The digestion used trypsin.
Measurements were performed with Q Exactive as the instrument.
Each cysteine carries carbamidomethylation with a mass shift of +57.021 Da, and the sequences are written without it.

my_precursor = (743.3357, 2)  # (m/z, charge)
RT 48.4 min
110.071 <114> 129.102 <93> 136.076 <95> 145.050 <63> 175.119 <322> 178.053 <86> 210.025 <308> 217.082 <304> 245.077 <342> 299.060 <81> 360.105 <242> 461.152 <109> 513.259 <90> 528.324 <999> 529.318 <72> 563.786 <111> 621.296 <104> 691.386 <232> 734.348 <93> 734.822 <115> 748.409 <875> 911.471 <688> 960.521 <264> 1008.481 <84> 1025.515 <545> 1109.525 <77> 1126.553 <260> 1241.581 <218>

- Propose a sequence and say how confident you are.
  #1 DEDTNYGYPQKR [very high, 99%]

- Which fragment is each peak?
  136.076 imm Y; 175.119 y1; 217.082 a2; 245.077 b2; 360.105 b3; 461.152 b4; 513.259 y8^2+; 528.324 y4; 563.786 y9^2+; 621.296 y10^2+; 691.386 y5; 734.822 parent-NH3^2+; 748.409 y6; 911.471 y7; 1008.481 y8-NH3; 1025.515 y8; 1109.525 y9-NH3; 1126.553 y9; 1241.581 y10

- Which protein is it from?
  Small ribosomal subunit protein RACK1 (Rack1, O18640), residues 48 to 59.

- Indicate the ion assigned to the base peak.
  It is y4 at m/z 528.324: the last 4 residues (PQKR), charge 1+.